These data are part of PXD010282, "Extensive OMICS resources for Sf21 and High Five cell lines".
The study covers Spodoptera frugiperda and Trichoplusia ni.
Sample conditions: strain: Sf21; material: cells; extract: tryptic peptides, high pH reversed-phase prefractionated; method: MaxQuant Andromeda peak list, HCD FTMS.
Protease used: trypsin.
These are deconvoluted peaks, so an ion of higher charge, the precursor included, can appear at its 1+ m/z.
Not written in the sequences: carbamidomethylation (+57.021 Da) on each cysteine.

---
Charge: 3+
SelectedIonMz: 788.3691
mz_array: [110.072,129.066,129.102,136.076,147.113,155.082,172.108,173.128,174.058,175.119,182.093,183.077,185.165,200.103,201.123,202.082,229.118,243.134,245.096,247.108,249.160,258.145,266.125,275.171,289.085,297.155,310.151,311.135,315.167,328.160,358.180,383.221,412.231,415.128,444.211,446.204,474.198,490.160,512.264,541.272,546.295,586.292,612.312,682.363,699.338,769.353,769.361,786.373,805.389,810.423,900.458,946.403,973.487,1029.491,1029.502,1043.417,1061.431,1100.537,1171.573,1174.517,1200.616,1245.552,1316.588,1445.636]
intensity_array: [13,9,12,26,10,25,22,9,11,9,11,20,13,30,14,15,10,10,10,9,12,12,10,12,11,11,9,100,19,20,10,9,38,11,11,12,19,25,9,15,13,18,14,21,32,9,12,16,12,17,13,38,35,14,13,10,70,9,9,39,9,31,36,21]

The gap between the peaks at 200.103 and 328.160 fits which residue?
That is a gap of 128.057, so it matches glutamine (Q) (residue mass 128.059).

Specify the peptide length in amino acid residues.
The peptide has 21 residues.

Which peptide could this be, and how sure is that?
QAQYINSLEAALN(deam)CSSAEHQK
Confidence: 99%

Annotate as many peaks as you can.
147.113 -> y1, 275.171 -> y2, 412.231 -> y3, 541.272 -> y4, 612.312 -> y5, 699.338 -> y6, 786.373 -> y7, 946.403 -> y8, 1061.431 -> y9, 1174.517 -> y10, 1245.552 -> y11, 1316.588 -> y12, 1445.636 -> y13, 200.103 -> b2, 328.160 -> b3, 805.389 -> b7, 129.102 -> y1-H2O, 258.145 -> y2-NH3, 769.353 -> y7-NH3, 1043.417 -> y9-H2O, 182.093 -> b2-H2O, 183.077 -> b2-NH3, 310.151 -> b3-H2O, 311.135 -> b3-NH3, 474.198 -> b4-NH3, 900.458 -> b8-H2O, 1029.502 -> b9-H2O, 1100.537 -> b10-H2O, 1171.573 -> b11-H2O, 172.108 -> a2, 173.128 -> internal-SL-CO, 201.123 -> internal-SL, 202.082 -> internal-NS, 229.118 -> internal-LN(deam), 243.134 -> internal-LE, 266.125 -> internal-HQ, 297.155 -> internal-INS-H2O, 315.167 -> internal-INS, 444.211 -> internal-NSLE, 110.072 -> imm H, 136.076 -> imm Y